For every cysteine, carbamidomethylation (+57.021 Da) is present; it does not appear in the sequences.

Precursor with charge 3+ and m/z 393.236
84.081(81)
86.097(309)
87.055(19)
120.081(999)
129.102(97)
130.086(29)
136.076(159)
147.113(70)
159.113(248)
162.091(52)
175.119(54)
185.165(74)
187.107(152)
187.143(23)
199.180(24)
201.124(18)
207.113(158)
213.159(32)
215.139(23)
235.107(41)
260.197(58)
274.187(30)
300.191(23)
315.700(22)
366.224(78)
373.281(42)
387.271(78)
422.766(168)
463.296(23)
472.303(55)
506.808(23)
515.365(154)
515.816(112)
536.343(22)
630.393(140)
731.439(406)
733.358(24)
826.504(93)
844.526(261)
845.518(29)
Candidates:
1. FSVLTDKLVR - 99%
Formula: C54H92N14O15
Calculated mass: 1176.6867 Da
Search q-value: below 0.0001
Protein match: alpha-glucosidase (SMACR_08406, A0A8S8ZKS2)
Protein's organism: Sordaria macrospora
Order not shown by the fragments: none
What each peak is:
| m/z | ion |
|---|---|
| 175.119 | y1+ |
| 274.187 | y2+ |
| 387.271 | y3+ |
| 515.365 | y4+ |
| 630.393 | y5+ |
| 315.700 | y5++ |
| 731.439 | y6+ |
| 366.224 | y6++ |
| 844.526 | y7+ |
| 422.766 | y7++ |
| 472.303 | y8++ |
| 515.816 | y9++ |
| 235.107 | b2+ |
| 463.296 | y8-H2O++ |
| 506.808 | y9-H2O++ |
| 207.113 | a2+ |
| 159.113 | int(SV-CO) |
| 185.165 | int(VL-CO) |
| 187.107 | int(SV) |
| 187.143 | int(LT-CO) |
| 213.159 | int(VL) |
| 215.139 | int(LT) |
| 300.191 | int(SVL) |
| 84.081 | imm K-NH3 |
| 86.097 | imm L/I |
| 120.081 | imm F |

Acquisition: The sample was prepared from Sordaria macrospora. Conditions of this sample: strain: R19027 (wild type); genotype: wild type; genome: PRJNA391581; material: mycelium; time: 7 days; medium: BMM liquid medium; method: trypsin digestion, pH 8. Cleavage enzyme: trypsin.